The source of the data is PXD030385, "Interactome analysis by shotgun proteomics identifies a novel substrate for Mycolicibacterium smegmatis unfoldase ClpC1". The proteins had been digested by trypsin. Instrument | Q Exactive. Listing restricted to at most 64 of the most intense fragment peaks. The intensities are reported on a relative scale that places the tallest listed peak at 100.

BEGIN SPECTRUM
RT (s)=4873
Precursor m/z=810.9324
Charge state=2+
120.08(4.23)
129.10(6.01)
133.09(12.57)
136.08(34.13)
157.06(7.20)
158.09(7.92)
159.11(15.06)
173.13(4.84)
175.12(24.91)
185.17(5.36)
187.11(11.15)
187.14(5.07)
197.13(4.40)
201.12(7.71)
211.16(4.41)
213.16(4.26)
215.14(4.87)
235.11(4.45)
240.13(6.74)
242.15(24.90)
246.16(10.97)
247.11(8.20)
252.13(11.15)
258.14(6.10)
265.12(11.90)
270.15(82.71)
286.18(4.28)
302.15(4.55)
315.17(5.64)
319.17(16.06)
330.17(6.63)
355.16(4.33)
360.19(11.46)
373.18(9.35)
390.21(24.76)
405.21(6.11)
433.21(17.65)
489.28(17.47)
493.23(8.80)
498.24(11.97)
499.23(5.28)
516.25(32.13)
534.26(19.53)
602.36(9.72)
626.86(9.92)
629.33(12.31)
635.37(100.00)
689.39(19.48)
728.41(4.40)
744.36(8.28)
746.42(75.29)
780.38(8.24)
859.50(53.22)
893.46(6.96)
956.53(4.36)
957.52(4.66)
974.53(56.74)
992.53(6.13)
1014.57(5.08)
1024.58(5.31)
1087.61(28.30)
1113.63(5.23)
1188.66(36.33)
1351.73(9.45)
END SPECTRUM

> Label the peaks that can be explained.
- 175.12: y1 +R
- 319.17: y3 +GS
- 390.21: y4 +A
- 489.28: y5 +V
- 602.36: y6 +L
- 689.39: y7 +S
- 746.42: y8 +G
- 859.50: y9 +L
- 974.53: y10 +D
- 1087.61: y11 +L
- 1188.66: y12 +T
- 1351.73: y13 +Y
- 157.06: b1 +[Formyl]-Q
- 270.15: b2 +L
- 433.21: b3 +Y
- 534.26: b4 +T
- 158.09: y1-NH3
- 302.15: y3-NH3
- 373.18: y4-NH3
- 728.41: y8-H2O
- 252.13: b2-H2O
- 516.25: b4-H2O
- 629.33: b5-H2O
- 744.36: b6-H2O
- 242.15: a2
- 405.21: a3
- 173.13: internal-SL-CO
- 185.17: internal-LV-CO
- 187.14: internal-TL-CO
- 197.13: internal-TL-H2O
- 201.12: internal-SL
- 213.16: internal-LV
- 215.14: internal-TL
- 240.13: internal-LGS-H2O
- 247.11: internal-YT-H2O
- 258.14: internal-LGS
- 265.12: internal-YT
- 315.17: internal-VAGS
- 330.17: internal-TLD
- 493.23: internal-YTLD
- 136.08: Y immonium

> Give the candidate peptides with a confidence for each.
[Formyl]-QLYTLDLGSLVAGSR (0.90)

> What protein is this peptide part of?
ATP-dependent Clp protease ATP-binding subunit ClpC1 (clpC1, A0R574), residues 246 to 260.